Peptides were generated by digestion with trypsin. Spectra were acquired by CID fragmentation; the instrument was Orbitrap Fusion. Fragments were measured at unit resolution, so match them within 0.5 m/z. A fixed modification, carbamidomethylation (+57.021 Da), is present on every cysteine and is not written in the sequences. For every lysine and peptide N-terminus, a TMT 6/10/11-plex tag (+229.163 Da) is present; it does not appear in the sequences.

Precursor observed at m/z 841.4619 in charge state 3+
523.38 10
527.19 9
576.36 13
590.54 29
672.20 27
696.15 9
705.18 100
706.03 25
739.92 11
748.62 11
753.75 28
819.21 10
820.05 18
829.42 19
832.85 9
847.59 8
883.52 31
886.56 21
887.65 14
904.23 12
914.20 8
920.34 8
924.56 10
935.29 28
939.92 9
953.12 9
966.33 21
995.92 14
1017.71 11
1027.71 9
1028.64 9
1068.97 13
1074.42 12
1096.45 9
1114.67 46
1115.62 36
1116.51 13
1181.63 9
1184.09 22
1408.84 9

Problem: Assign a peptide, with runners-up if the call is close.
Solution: TKYSLQYYMGLAEELVR
Confidence in the match: fairly confident, 90%
Lower-ranked matches: SPITGNDLSPPVSFNLMFK - doubtful, 5%
More than one sequence is compatible with the scan.

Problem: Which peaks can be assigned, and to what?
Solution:
* 590.54 = b(6)++
* 672.20 = b(7)++ or y(11)++
* 753.75 = b(8)++
* 819.21 = b(9)++
* 829.42 = y(7)
* 847.59 = b(10)++
* 886.56 = y(8)
* 887.65 = y(8) M+1
* 904.23 = b(11)++
* 939.92 = b(12)++
* 1017.71 = y(9)
* 1068.97 = b(14)++
* 1096.45 = y(16)++

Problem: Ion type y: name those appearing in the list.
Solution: y7, y8, y9 and y16.

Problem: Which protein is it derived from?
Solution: Pyruvate carboxylase, mitochondrial (PC, P11498), residues 716 to 732.

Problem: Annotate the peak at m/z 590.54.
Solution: m/z 590.54 is labelled b(6)++, which refers to the first 6 residues (TKYSLQ), charge 2+.

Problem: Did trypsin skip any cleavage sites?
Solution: 1; cleavage was missed after K2.